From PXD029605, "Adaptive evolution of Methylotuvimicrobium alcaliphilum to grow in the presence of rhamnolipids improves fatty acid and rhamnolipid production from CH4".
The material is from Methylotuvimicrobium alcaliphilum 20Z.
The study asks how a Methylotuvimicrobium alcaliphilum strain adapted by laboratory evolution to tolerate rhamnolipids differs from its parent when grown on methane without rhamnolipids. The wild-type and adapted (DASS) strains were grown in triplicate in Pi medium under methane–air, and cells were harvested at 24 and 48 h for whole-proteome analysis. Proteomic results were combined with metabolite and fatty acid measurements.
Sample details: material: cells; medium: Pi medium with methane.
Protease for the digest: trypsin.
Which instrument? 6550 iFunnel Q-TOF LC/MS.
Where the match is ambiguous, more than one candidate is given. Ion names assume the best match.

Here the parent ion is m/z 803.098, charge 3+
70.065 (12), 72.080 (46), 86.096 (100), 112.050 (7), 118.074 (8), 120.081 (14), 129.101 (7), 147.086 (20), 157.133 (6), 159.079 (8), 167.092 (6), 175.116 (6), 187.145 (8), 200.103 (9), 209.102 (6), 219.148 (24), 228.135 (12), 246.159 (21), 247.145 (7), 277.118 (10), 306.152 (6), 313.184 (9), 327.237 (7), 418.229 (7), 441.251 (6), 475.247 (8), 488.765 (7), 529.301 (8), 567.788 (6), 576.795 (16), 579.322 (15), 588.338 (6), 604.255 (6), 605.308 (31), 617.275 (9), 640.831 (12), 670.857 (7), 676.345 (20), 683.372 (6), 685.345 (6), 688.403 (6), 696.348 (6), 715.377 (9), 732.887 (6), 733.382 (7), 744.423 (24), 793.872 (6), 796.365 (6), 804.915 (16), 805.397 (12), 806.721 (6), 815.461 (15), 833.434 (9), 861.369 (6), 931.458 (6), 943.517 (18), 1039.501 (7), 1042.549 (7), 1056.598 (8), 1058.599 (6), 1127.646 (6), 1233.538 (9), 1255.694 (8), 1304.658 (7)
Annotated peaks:
y4	418.229
y5	475.247
y6	588.338
y8	744.423
y9	815.461
y10	943.517
y11	1056.598
y12	1127.646
y14	1255.694
b10	1039.501
b11^2	576.795
b12^2	605.308
b13^2	640.831
b14^2	676.345
b15^2	732.887
y1-18	129.101
b11-18^2	567.788
int(QA)	200.103
int(AGV)	228.135
int(AIQ)	313.184
imm P	70.065
imm V	72.080
imm L/I	86.096
Putative IDs:
  KDVNPDEAVALGAAIQAGVLGGDVK, probability 0.90
PTMs: none | Calculated mass: 2406.2755 Da | Explained intensity: 52% | Species: Methylotuvimicrobium alcaliphilum | Measured neutral mass: 2406.272 Da | Order not fixed by the main ion series: K1-A10, G18-V19, G22-K25